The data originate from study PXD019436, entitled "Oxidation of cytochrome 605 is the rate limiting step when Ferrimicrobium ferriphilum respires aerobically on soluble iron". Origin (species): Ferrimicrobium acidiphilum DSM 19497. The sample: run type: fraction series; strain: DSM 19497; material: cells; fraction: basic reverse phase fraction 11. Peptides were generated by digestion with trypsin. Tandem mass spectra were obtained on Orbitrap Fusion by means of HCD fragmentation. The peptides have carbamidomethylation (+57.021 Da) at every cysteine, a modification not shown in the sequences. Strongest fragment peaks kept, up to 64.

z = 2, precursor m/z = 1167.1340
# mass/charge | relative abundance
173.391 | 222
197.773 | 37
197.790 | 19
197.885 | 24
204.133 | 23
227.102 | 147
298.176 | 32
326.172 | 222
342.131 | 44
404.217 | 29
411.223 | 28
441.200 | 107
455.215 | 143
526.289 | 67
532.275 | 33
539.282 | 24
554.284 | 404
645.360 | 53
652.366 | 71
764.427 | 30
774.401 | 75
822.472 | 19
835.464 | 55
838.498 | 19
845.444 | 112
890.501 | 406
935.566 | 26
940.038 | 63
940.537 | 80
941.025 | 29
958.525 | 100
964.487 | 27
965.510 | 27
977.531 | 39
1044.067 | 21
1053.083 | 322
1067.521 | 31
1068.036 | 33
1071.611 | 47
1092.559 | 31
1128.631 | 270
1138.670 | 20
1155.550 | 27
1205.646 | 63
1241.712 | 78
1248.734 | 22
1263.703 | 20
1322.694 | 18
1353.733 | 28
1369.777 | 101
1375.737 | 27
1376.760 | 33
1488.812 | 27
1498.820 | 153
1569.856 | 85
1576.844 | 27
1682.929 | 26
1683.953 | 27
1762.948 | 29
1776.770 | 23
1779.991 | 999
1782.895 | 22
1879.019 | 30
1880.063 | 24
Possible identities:
  IDPEVPLAEQIGLLAELQAEGK (99%)
Mods: none
Intensity explained: 84%
Bond coverage: 18 of 21
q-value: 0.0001
Protein match: Putative oxidoreductase YdbC (ydbC1, A0A0D8FVS5)
Precursor neutral mass: 2332.253 Da
What each peak is:
1779.991 → y17
890.501 → y17++
554.284 → b5
1053.083 → y20++
1128.631 → y11
326.172 → b3
1498.820 → y14
227.102 → internal-PE
455.215 → b4
845.444 → y8
441.200 → internal-DPEV
1369.777 → y13
958.525 → y9
1569.856 → y15
940.537 → y18++ 13C
1241.712 → y12
774.401 → y7
652.366 → internal-PLAEQI
526.289 → a5
1205.646 → b11
940.038 → y18++
835.464 → b8
645.360 → y6
1071.611 → y10
342.131 → internal-DPE
532.275 → y5
298.176 → a3
1092.559 → b10
764.427 → b7
404.217 → y4
1762.948 → y17-NH3
411.223 → internal-PLAE
1375.737 → b13
1682.929 → y16
539.282 → internal-PLAEQ
204.133 → y2
1044.067 → y20-H2O++